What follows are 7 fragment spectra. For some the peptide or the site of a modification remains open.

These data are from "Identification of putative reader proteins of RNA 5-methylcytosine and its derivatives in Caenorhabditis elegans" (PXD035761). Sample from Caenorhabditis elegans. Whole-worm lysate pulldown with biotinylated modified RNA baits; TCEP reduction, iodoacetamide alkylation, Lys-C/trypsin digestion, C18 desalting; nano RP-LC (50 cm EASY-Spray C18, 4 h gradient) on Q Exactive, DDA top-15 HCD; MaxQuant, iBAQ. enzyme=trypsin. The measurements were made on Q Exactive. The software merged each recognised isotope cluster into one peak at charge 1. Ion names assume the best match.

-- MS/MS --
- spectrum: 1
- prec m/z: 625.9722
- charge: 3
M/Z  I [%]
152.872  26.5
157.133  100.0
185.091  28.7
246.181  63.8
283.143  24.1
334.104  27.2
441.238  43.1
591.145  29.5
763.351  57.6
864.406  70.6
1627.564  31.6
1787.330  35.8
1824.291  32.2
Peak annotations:
ion	m/z
y2	246.18
y7	763.35
y8	864.41
a2	157.13
Best match: ALQLEYFFTSGEDEVK
Certainty: about even, 60%
Neutral mass: 1874.895 Da

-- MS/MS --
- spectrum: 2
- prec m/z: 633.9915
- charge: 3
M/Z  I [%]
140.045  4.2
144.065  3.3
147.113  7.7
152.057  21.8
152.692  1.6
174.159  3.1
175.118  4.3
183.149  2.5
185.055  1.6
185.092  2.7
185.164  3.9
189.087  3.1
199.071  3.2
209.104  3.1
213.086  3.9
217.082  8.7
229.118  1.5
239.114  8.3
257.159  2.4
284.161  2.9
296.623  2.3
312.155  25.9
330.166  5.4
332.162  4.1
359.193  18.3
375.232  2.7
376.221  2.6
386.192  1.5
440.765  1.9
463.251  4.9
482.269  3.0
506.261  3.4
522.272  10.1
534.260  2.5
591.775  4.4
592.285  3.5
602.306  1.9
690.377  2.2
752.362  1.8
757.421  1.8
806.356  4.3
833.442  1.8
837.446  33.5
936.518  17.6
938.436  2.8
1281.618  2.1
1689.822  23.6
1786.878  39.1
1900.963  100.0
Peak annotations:
ion	m/z
y1	147.11
y3	359.19
y4	506.26
y7	833.44
y15	1689.82
y16	1786.88
a2	183.15
Best match: IPGGSVQHYQIDVFPDK
Certainty: highly likely, 90%
Error: +0.0 ppm
Neutral mass: 1898.953 Da

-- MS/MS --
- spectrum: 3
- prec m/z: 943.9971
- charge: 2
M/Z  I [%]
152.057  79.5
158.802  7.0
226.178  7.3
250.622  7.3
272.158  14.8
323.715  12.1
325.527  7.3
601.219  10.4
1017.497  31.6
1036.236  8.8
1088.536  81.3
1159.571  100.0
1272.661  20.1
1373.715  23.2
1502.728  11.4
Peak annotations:
ion	m/z
y8	1017.50
y9	1088.54
y10	1159.57
y11	1272.66
y12	1373.72
y13	1502.73
b3	272.16
Best match: LGTLETLAAAEDEWVLR
Certainty: highly likely, 90%
Error: +0.6 ppm
Neutral mass: 1885.980 Da

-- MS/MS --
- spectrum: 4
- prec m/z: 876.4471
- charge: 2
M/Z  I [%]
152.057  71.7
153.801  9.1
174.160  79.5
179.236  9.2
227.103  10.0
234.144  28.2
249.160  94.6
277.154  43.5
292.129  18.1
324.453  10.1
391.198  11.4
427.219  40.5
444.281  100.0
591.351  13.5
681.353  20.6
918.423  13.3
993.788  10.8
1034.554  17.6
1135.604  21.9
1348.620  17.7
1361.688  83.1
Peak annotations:
ion	m/z
y2	234.14
y4	444.28
y5	591.35
y10	1034.55
y11	1135.60
y13	1361.69
y13 2+	681.35
b2	277.15
b3	391.20
a2	249.16
int(PE)	227.10
Best match: YINPETGGSEIFPISK
Certainty: highly likely, 90%
Error: +1.1 ppm
Neutral mass: 1750.880 Da

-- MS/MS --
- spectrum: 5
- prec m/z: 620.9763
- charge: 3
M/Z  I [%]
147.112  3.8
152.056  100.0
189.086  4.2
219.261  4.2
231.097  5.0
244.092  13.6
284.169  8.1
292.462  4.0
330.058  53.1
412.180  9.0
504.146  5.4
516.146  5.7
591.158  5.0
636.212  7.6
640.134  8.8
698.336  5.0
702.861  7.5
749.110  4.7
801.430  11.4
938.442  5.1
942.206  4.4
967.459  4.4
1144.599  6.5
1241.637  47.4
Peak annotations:
ion	m/z
y1	147.11
y2	284.17
y6	801.43
y9	1144.60
y10	1241.64
y11 2+	702.86
b3	244.09
int(PTEIEQ)	698.34
Best match: GGENVYPTEIEQFLHK
Certainty: highly likely, 90%
Error: +0.9 ppm
Neutral mass: 1859.907 Da

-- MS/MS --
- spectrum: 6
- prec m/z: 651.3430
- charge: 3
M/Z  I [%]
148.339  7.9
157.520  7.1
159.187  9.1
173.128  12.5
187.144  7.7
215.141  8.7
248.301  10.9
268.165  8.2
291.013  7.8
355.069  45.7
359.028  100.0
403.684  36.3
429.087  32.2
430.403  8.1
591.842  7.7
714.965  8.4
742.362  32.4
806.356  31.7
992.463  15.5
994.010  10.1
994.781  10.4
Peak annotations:
ion	m/z
y7	806.36
y7 2+	403.68
b2	215.14
y7-CH4SO	742.36
a2	187.14
int(PGL)	268.17
Best match: TLIAQLPVFYPGLM[+15.9949]GC[+57.0215]R
Certainty: about even, 60%
Neutral mass: 1951.007 Da

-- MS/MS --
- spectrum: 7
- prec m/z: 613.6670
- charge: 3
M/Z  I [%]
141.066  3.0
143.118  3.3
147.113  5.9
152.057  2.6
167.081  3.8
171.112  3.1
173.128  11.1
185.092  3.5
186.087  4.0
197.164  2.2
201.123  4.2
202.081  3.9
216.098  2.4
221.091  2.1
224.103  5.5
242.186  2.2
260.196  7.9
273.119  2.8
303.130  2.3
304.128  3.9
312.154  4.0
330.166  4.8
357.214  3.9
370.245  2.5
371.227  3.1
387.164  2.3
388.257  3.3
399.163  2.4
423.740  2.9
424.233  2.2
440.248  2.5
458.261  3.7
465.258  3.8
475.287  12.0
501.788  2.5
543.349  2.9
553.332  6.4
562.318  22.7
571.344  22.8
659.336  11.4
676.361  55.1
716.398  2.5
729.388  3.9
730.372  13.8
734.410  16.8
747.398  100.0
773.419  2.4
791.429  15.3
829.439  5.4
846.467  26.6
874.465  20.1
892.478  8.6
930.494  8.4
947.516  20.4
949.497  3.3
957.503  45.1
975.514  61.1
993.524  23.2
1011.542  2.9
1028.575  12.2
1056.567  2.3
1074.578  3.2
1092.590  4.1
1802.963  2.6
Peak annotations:
ion	m/z
y1	147.11
y2	260.20
y3	388.26
y4	475.29
y5	562.32
y6	676.36
y7	747.40
y8	846.47
y8 2+	423.74
y9	947.52
b2	242.19
b3	357.21
b4	458.26
b5	571.34
b6	734.41
b7	791.43
b8	892.48
b9	993.52
b10	1092.59
y3-H2O	370.25
y3-NH3	371.23
y6-NH3	659.34
y7-H2O	729.39
y7-NH3	730.37
y8-NH3	829.44
y9-NH3	930.49
y9-H2O 2+	465.26
b4-H2O	440.25
b5-H2O	553.33
b6-H2O	716.40
b7-H2O	773.42
b8-H2O	874.47
b9-H2O	975.51
b10-H2O	1074.58
a5	543.35
int(VA-CO)	143.12
int(VA)	171.11
int(TV-CO)	173.13
int(AN)	186.09
int(TV)	201.12
int(NS)	202.08
int(SQ)	216.10
int(YG)	221.09
int(ANS)	273.12
int(SSQ)	303.13
int(LDT-H2O)	312.15
int(LDT)	330.17
Best match: KLDTIYGTTVANSSQLK
Certainty: almost certain, 99%
Error: +0.3 ppm
Neutral mass: 1837.979 Da